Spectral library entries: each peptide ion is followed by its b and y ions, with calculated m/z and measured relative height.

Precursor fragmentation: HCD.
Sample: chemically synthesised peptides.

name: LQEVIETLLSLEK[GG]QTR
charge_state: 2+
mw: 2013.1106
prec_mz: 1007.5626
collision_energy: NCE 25
mz: [175.1190, 242.1499, 276.1666, 371.1925, 404.2252, 470.2609, 583.3450, 646.3631, 712.3876, 775.4057, 813.4352, 822.4700, 886.9913, 888.4897, 926.5193, 951.0206, 975.5218, 1039.6034, 1088.6058, 1126.6354, 1201.6899, 1302.7375, 1431.7802, 1544.8643, 1643.9326]
I: [80, 140, 110, 210, 130, 260, 170, 220, 110, 310, 190, 90, 190, 350, 280, 110, 1000, 210, 690, 70, 290, 340, 400, 220, 40]
label: ["y1", "b2", "y2", "b3", "y3", "b4", "b5", "y4", "b6", "y5", "b7", "y13^2+", "y14^2+", "y6", "b8", "y15^2+", "y7", "b9", "y8", "b10", "y9", "y10", "y11", "y12", "y13"]

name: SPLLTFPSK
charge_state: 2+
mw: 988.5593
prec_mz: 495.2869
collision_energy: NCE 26
mz: [147.1128, 185.0921, 234.1448, 298.1761, 331.1976, 403.2445, 411.2602, 451.7709, 478.2660, 512.3079, 579.3137, 659.3763, 692.3978, 805.4818, 843.4611, 902.5346]
I: [60, 470, 50, 570, 540, 60, 240, 920, 300, 80, 980, 40, 1000, 800, 20, 30]
label: ["y1", "b2", "y2", "b3", "y3", "y7^2+", "b4", "y8^2+", "y4", "b5", "y5", "b6", "y6", "y7", "b8", "y8"]

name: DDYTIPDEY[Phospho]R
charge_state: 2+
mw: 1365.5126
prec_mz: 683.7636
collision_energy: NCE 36
mz: [175.1190, 231.0612, 380.1391, 394.1245, 418.1486, 495.1722, 547.1912, 662.2181, 759.2709, 872.3550, 973.4026]
I: [240, 100, 50, 80, 130, 80, 180, 50, 1000, 80, 80]
label: ["y1", "b2", "y5^2+", "b3", "y2", "b4", "y3", "y4", "y5", "y6", "y7"]

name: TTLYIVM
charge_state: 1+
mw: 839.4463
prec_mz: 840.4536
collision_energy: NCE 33
mz: [203.1026, 249.1267, 316.1867, 479.2500, 592.3341]
I: [300, 280, 1000, 880, 240]
label: ["b2", "y2", "b3", "b4", "b5"]